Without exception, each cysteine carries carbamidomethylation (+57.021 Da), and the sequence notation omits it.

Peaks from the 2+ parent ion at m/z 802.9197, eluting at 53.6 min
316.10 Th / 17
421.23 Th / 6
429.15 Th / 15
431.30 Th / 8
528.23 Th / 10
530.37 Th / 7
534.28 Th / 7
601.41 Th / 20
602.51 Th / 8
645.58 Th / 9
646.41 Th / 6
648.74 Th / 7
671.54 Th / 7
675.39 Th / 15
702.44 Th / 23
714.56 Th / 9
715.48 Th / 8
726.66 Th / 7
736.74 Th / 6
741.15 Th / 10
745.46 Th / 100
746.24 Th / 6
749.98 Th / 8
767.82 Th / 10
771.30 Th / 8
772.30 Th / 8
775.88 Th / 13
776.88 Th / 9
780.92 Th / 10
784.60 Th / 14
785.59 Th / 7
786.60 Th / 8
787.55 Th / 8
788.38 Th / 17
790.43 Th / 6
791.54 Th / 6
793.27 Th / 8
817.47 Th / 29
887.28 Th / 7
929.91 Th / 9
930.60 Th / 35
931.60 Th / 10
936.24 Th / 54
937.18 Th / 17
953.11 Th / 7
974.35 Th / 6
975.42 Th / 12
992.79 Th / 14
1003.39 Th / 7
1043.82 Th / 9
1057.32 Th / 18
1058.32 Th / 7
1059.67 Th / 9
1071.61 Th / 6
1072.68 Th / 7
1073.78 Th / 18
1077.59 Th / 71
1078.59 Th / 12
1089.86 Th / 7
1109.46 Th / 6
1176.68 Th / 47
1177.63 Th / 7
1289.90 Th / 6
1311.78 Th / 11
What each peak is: y13++ 745.46, y9 1077.59, y10 1176.68, y8 930.60, y7 817.47, y6 702.44, y5 601.41, b3 316.10, b7 788.38, b6 675.39, b4 429.15, y9 iso1 1078.59, b12 1311.78, b5 528.23, y8 iso1 931.60, y11++ 645.58, y9-H2O 1059.67, y5 iso1 602.51, y3 431.30, y10 iso1 1177.63, y9-H2O++ 530.37, y11 1289.90
Potential peptides:
1. DAEIVFLDTGLHFK, 99%
Modified residues: none | Chemical formula: C75H113N17O22 | Precursor mass error: +0.1 ppm | Explained intensity: 54% | Cleavages seen: 10 of 13 | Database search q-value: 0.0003 | Protein match: Adenosine 5'-phosphosulfate reductase 1 (cysH, P94498) | Protein positions: 61-74

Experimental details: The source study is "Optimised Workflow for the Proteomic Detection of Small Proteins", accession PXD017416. The sample comes from Bacillus subtilis subsp. subtilis str. 168. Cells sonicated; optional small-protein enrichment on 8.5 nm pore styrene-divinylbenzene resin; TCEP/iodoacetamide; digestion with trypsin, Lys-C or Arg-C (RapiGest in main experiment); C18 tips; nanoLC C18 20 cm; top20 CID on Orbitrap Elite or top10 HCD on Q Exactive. Conditions of this sample: strain: 168 trp+; material: cells (intracellular proteins); extract: Lys-C digest; method: LTQ Orbitrap Elite, CID. The digest was prepared with trypsin. Method used for fragmentation: CID. Fragment tolerance: 0.5 m/z.